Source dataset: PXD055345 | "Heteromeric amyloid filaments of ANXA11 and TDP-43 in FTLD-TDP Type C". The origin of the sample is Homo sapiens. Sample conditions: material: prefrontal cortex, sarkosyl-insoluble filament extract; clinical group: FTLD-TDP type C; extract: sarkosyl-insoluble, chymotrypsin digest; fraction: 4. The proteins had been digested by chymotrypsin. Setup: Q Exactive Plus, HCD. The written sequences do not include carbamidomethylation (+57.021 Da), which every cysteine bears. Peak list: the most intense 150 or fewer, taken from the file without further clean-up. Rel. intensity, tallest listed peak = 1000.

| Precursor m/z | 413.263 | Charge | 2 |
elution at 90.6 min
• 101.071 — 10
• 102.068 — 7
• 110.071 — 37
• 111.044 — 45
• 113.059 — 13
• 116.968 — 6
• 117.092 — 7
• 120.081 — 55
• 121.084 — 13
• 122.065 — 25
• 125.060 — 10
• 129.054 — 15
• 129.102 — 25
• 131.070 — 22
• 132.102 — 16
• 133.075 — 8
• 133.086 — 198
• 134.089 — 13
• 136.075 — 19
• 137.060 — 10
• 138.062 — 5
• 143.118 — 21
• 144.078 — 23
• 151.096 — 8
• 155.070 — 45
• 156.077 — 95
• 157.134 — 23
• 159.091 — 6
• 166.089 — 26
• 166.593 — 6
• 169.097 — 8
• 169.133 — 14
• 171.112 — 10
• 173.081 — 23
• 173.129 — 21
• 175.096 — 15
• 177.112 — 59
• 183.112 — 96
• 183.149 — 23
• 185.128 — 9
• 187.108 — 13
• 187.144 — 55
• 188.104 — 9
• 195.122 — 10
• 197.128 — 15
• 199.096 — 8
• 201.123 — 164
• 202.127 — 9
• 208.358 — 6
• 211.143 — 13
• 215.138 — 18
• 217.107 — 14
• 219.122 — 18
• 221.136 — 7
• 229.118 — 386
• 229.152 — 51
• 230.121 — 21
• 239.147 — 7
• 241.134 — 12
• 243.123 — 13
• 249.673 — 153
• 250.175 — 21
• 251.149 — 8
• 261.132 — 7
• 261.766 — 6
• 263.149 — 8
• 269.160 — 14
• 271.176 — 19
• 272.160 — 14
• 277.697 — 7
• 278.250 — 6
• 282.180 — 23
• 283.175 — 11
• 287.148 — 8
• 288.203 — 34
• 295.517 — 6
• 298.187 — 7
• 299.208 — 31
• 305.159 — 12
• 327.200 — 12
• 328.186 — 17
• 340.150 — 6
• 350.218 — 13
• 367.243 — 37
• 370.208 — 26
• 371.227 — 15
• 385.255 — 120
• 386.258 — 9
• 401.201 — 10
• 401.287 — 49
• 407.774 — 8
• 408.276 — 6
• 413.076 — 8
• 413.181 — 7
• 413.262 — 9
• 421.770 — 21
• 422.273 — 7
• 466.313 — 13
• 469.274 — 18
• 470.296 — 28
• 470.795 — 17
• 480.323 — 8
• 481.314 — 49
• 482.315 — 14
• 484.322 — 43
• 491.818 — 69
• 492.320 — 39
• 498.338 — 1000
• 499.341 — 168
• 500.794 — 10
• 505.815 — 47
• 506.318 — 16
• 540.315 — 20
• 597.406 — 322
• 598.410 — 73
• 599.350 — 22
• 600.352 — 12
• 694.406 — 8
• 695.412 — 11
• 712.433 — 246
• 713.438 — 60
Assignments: 498.338 = y4, 229.118 = b2, 597.406 = y5, 712.433 = y6, 499.341 = y4 M+1, 201.123 = a2, 249.673 = y4++, 598.410 = y5 M+1, 713.438 = y6 M+1, 481.314 = y4-NH3, 401.287 = y3, 367.243 = internal PIR, 288.203 = y2, 299.208 = y5++, 183.149 = internal PI-CO, 250.175 = y4++ M+1, 230.121 = b2 M+1, 271.176 = y2-NH3, 328.186 = b3, 132.102 = y1, 197.128 = internal VP, 482.315 = y4-NH3 M+1, 169.133 = internal VP-CO, 211.143 = internal PI, 466.313 = internal VPIR, 695.412 = y6-NH3, 413.262 = p++, 202.127 = a2 M+1
Call: LDVPIRL (confidence 95%)
PTMs: none
Formula: C38H68N10O10
Theoretical neutral mass: 824.5120 Da
Matched intensity: 59%
Protein match: Ras GTPase-activating protein nGAP (RASAL2, Q9UJF2)
Position in protein: 727-733
Organism: Homo sapiens
Observed mass: 824.511 Da
Peptide ends: one end was not made by the enzyme